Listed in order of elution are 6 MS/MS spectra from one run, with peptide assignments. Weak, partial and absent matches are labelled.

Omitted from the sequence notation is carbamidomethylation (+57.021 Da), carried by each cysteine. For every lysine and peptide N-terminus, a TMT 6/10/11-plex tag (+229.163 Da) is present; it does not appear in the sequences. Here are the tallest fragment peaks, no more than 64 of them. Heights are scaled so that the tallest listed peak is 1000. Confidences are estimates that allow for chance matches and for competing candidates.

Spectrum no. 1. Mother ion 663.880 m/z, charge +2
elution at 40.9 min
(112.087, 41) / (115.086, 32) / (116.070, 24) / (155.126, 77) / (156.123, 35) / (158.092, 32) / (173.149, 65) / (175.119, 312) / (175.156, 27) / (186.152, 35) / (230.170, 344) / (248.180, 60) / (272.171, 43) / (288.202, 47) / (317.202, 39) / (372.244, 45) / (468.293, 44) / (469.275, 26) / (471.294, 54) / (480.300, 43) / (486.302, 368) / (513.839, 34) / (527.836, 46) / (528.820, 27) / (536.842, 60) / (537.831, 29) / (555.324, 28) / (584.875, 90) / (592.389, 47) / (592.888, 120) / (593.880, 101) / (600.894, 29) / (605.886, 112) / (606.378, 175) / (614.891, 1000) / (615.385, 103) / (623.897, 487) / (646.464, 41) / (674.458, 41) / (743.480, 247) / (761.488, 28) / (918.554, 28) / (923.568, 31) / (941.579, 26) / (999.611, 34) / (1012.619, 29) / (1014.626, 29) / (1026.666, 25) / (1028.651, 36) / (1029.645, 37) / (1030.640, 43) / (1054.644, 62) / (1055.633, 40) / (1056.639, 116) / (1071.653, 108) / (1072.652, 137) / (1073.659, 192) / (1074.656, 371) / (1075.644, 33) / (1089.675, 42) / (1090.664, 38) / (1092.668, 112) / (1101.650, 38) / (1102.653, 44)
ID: SKS[Phospho]PTLR
Conf.: almost certain
PTMs: phosphorylation on S3 | Species: Homo sapiens | Observed mass: 1325.745 Da
Marked peaks: y1 at 175.119, y2 at 288.202, y4 at 486.302, b1 at 317.202, b2 at 674.458, y1-NH3 at 158.092, y4-H2O at 468.293, y4-NH3 at 469.275, y5-H3PO4 at 555.324, b3-H3PO4 at 743.480, b5-H3PO4 at 941.579, b5-H3PO4 2+ at 471.294, b6-H3PO4 2+ at 527.836, a2 at 646.464, parent-H3PO4 2+ at 614.891, R-NH3 immonium at 112.087, cleaved tag at 230.170

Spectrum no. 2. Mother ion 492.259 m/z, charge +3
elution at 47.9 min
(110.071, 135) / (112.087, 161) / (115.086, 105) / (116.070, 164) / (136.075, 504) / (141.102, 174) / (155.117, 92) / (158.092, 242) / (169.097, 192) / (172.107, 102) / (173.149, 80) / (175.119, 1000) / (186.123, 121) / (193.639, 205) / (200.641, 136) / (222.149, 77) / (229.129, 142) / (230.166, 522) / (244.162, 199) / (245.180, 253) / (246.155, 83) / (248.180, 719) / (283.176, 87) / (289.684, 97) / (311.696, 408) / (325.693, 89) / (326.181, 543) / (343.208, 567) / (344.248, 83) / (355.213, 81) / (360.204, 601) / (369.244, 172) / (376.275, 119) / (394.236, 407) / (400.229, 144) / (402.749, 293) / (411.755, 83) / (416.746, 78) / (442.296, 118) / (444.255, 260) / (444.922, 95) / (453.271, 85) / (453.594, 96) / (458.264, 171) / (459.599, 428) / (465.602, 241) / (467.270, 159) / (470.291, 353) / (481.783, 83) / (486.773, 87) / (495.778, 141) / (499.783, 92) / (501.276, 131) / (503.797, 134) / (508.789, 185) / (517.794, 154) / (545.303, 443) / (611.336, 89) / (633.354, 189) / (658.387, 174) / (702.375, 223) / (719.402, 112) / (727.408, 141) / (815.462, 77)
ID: RTYS[Phospho]LTTPAR
Conf.: almost certain
PTMs: phosphorylation on S4 | Species: Homo sapiens | Observed mass: 1473.755 Da
Marked peaks: y1 at 175.119, y2 at 246.155, y3 at 343.208, y3 2+ at 172.107, y4 at 444.255, y5 at 545.303, y6 at 658.387, b1 2+ at 193.639, b2 2+ at 244.162, b3 2+ at 325.693, y1-NH3 at 158.092, y2-NH3 at 229.129, y3-NH3 at 326.181, y7-H3PO4 at 727.408, b2-NH3 at 470.291, b3-NH3 at 633.354, b4-H3PO4 at 719.402, b4-H3PO4 2+ at 360.204, b5-H3PO4 2+ at 416.746, b6-H3PO4 2+ at 467.270, b7-H3PO4 2+ at 517.794, parent-H3PO4 3+ at 459.599, internal PA-CO at 141.102, internal PA at 169.097, R-NH3 immonium at 112.087, Y immonium at 136.075

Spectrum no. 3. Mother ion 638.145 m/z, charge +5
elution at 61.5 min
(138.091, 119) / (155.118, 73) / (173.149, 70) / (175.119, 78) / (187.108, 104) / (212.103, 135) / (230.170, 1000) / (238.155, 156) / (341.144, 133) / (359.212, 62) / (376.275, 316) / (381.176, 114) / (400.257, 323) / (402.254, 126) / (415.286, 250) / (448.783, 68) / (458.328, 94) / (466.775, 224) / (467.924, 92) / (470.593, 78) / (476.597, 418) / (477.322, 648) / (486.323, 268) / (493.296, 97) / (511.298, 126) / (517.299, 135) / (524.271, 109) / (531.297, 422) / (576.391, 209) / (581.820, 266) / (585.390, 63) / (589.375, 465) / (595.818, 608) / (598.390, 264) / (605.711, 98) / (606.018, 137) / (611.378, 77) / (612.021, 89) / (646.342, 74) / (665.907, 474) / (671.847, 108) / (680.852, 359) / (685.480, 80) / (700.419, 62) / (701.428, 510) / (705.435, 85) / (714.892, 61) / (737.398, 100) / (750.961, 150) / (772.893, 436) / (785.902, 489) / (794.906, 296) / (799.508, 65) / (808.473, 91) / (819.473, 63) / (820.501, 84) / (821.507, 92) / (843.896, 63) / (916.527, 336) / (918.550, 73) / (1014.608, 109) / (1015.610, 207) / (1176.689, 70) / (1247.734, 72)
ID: ESKEEETS[Phospho]IDVAGKPNEVTK
Conf.: highly likely
Runners-up: ESKEEET[Phospho]SIDVAGKPNEVTK (less likely)
Localization is not certain.
PTMs: phosphorylation on S8 | Species: Homo sapiens | Observed mass: 3185.689 Da
Marked peaks for the leading candidate: y1 at 376.275, y2 at 477.322, y3 at 576.391, y4 at 705.435, y5 at 819.473, y6 at 916.527, y8 2+ at 665.907, y9 2+ at 701.428, y10 2+ at 750.961, y11 2+ at 808.473, b1 at 359.212, b3 2+ at 402.254, b4 2+ at 466.775, b5 2+ at 531.297, b6 2+ at 595.818, b7 2+ at 646.342, b10 2+ at 843.896, b8-H3PO4 2+ at 680.852, b9-H3PO4 2+ at 737.398, b10-H3PO4 2+ at 794.906, internal PN at 212.103, internal PNE at 341.144, internal GK at 415.286, internal AGK at 486.323, internal VAGK at 585.390, cleaved tag at 230.170

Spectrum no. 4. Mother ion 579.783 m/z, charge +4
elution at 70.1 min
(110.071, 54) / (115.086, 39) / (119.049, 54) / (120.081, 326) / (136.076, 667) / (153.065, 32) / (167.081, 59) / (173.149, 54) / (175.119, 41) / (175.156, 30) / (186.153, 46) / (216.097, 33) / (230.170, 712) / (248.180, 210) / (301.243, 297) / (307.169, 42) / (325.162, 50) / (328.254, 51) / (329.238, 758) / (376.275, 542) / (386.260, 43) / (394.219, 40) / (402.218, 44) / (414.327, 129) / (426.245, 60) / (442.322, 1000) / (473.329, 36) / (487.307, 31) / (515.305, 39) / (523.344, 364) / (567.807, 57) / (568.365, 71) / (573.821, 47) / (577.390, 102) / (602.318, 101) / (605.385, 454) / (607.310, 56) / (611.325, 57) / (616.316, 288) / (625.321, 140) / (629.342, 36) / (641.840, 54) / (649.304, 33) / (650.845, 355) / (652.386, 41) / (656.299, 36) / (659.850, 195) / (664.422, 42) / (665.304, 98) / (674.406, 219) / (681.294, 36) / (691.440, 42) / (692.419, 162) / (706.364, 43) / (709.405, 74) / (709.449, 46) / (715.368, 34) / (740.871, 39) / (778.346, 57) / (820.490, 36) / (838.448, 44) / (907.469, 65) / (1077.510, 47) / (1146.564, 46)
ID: VIYSQPS[Phospho]ARS[Phospho]EGEFK
Conf.: more likely than not
Runners-up: VIYS[Phospho]QPSARS[Phospho]EGEFK (less likely)
Localization is not certain.
Species: Homo sapiens | Observed mass: 2315.103 Da
Marked peaks for the leading candidate: y1 at 376.275, y2 at 523.344, y3 at 652.386, y4 at 709.405, y5 at 838.448, b1 at 329.238, b2 at 442.322, b3 at 605.385, b4 at 692.419, y6-H3PO4 at 907.469, y8-H3PO4 2+ at 567.807, b4-H2O at 674.406, a1 at 301.243, a2 at 414.327, a3 at 577.390, a4 at 664.422, internal SQ at 216.097, F immonium at 120.081, Y immonium at 136.076, cleaved tag at 230.170

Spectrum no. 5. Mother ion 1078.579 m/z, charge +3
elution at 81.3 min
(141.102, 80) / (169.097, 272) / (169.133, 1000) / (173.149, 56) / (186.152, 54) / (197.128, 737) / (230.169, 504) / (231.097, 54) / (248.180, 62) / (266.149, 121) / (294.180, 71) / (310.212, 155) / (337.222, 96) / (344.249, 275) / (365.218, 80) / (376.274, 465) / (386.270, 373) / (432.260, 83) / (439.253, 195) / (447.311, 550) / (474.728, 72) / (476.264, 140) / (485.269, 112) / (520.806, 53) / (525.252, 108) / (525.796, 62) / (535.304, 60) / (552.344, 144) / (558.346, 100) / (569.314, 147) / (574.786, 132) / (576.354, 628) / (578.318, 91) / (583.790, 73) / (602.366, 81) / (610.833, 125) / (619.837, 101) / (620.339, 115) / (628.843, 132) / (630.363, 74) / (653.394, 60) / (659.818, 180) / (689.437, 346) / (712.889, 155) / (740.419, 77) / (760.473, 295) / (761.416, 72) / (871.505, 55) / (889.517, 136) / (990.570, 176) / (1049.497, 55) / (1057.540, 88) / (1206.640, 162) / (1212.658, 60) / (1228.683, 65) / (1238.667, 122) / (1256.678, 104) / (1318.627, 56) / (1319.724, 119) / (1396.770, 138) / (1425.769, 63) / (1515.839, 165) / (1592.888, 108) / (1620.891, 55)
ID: RPS[Phospho]TSQTVSTPAPVPVIESTEAIEAK
Conf.: about even
Runners-up: RPSTS[Phospho]QTVSTPAPVPVIESTEAIEAK (less likely); RPST[Phospho]SQTVSTPAPVPVIESTEAIEAK (less likely); RPSTSQT[Phospho]VSTPAPVPVIESTEAIEAK (less likely)
Localization is not certain.
Species: Homo sapiens | Observed mass: 3232.715 Da
Marked peaks for the leading candidate: y1 at 376.274, y2 at 447.311, y3 at 576.354, y4 at 689.437, y5 at 760.473, y6 at 889.517, y7 at 990.570, y9 at 1206.640, y10 at 1319.724, y12 at 1515.839, b1 at 386.270, b8 2+ at 583.790, y3-H2O at 558.346, y6-H2O at 871.505, b3-H3PO4 at 552.344, b4-H3PO4 at 653.394, b5-H3PO4 at 740.419, b6-H2O 2+ at 474.728, b7-H2O at 1049.497, b7-H3PO4 2+ at 485.269, b7-H2O 2+ at 525.252, b8-H2O 2+ at 574.786, b9-H3PO4 2+ at 578.318, b10-H3PO4 at 1256.678, b10-H3PO4 2+ at 628.843, b12-H3PO4 2+ at 712.889, b13-H3PO4 2+ at 761.416, b14-H3PO4 at 1620.891, internal PA-CO at 141.102, internal PA at 169.097, internal PV-CO at 169.133, internal PV at 197.128, internal TE at 231.097, internal PAP at 266.149, internal PVP at 294.180, internal PVI at 310.212, internal PAPV at 365.218, internal PVIE at 439.253, cleaved tag at 230.169

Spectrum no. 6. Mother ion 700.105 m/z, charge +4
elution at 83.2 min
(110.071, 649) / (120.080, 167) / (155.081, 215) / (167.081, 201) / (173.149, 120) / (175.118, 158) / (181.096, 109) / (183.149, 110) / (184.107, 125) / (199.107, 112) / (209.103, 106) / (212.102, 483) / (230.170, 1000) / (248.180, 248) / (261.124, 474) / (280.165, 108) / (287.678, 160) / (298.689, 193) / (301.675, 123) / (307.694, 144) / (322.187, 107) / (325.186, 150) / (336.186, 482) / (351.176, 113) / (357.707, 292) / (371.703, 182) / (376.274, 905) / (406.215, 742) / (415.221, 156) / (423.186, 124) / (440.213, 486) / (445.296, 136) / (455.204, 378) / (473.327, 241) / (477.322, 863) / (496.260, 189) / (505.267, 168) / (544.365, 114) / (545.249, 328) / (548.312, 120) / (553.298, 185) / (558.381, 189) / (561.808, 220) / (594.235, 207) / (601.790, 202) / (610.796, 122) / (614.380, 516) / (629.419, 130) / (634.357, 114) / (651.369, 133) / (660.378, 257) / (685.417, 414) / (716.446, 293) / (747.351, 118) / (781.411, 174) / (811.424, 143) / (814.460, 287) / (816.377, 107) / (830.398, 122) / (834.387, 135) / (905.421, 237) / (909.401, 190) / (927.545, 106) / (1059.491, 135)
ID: SRES[Phospho]AS[Phospho]PTIPNLDLLEAHTK
Conf.: highly likely
PTMs: phosphorylation on S4 and phosphorylation on S6 | Species: Homo sapiens | Observed mass: 2796.391 Da
Marked peaks: y1 at 376.274, y2 at 477.322, y3 at 614.380, y3 2+ at 307.694, y4 at 685.417, y5 at 814.460, y6 at 927.545, b3 2+ at 301.675, y3-H2O 2+ at 298.689, b4-H3PO4 2+ at 336.186, b5-H3PO4 2+ at 371.703, b6-H3PO4 at 909.401, b6-H3PO4 2+ at 455.204, b8-H2O 2+ at 594.235, b9-H3PO4 2+ at 610.796, b13-H3PO4 2+ at 830.398, internal IPN at 325.186, internal PNLD at 440.213, internal PNLDL at 553.298, H immonium at 110.071, cleaved tag at 230.170

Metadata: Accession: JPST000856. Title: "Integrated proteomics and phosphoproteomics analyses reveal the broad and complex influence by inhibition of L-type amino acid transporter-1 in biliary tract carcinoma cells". The origin of the sample is Homo sapiens. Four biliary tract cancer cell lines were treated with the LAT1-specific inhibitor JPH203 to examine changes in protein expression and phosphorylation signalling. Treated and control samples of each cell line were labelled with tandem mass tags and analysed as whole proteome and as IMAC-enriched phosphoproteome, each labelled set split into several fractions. The protease here was trypsin. MS used: Q Exactive.